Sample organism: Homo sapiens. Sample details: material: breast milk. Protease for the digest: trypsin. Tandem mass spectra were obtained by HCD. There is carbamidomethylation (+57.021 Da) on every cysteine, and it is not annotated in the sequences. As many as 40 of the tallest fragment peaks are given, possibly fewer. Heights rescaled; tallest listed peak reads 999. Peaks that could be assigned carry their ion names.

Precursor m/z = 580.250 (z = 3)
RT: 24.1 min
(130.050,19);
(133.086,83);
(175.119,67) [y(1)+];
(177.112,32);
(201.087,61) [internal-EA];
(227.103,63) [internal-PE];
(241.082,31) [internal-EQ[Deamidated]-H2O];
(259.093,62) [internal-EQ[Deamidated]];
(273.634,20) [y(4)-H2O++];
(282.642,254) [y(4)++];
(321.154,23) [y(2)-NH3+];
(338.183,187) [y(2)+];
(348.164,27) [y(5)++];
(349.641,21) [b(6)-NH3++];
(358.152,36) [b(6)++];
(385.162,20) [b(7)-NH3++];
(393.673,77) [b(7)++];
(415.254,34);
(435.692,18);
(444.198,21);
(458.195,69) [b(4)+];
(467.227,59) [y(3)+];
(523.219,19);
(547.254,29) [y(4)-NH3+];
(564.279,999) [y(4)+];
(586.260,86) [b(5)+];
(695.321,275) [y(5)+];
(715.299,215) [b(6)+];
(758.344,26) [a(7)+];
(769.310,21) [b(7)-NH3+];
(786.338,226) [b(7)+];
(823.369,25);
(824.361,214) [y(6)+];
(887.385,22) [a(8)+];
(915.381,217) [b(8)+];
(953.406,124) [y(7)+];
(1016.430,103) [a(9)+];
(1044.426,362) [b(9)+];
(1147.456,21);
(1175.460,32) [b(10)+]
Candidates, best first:
#1 DGREQEAEQ[Deamidated]MPEYR (0.99)
Bond coverage: 10 of 13 | From protein: Butyrophilin subfamily 1 member A1 (BTN1A1, Q13410) | Residues: 79-92 | Organism: Homo sapiens